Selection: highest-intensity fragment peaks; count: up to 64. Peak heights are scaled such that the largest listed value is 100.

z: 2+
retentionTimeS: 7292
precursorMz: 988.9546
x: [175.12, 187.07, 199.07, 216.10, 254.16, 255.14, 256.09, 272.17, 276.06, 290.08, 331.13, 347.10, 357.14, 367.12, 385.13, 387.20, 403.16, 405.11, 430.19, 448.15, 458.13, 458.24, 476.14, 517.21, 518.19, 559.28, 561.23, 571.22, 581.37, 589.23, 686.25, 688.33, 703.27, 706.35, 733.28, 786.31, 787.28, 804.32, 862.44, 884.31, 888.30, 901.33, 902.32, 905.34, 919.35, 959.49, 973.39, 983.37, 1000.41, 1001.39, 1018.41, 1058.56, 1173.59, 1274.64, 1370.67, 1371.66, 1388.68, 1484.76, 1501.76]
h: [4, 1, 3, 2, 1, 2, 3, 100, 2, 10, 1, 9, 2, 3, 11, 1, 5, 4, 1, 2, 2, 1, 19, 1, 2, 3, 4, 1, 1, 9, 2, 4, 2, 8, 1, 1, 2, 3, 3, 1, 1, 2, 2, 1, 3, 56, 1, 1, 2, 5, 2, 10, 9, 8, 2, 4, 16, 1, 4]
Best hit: ADC[+57.0215]EINTDVPGVFTADPR
Confidence in the match: 99%
Could also be: nothing close
PTMs: carbamidomethylation on C3 | Chemical formula: C83H129N23O31S | Precursor error: +0.0 ppm | Matched intensity: 90% | Bonds covered: 15 of 17 | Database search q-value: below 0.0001 | Species: Aquifex aeolicus | Neutral mass: 1975.895 Da
Marked peaks: y1 at 175.12, b2 at 187.07, internal NT at 216.10, y2-H2O at 254.16, y2-NH3 at 255.14, y2 at 272.17, internal DC[+57.0215] at 276.06, internal C[+57.0215]E at 290.08, internal NTD at 331.13, b3 at 347.10, y3 at 387.20, internal C[+57.0215]EI at 403.16, internal DC[+57.0215]E at 405.11, internal NTDV at 430.19, a4 at 448.15, b4-H2O at 458.13, y4 at 458.24, b4 at 476.14, internal C[+57.0215]EIN at 517.21, internal DC[+57.0215]EI at 518.19, y5 at 559.28, a5 at 561.23, b5-H2O at 571.22, b5 at 589.23, b6-NH3 at 686.25, b6 at 703.27, y6 at 706.35, b7-H2O at 786.31, b7 at 804.32, y8 at 862.44, b8-H2O at 901.33, b8-NH3 at 902.32, b8 at 919.35, y9 at 959.49, b9-H2O at 1000.41, b9-NH3 at 1001.39, b9 at 1018.41, y10 at 1058.56, y11 at 1173.59, y12 at 1274.64, y13-H2O at 1370.67, y13-NH3 at 1371.66, y13 at 1388.68, y14 at 1501.76

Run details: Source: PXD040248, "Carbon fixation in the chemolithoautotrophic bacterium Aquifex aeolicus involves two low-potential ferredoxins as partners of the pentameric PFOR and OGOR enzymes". The origin of the sample is Aquifex aeolicus. Enzyme: trypsin. Instrument: Q Exactive (fragmentation by HCD).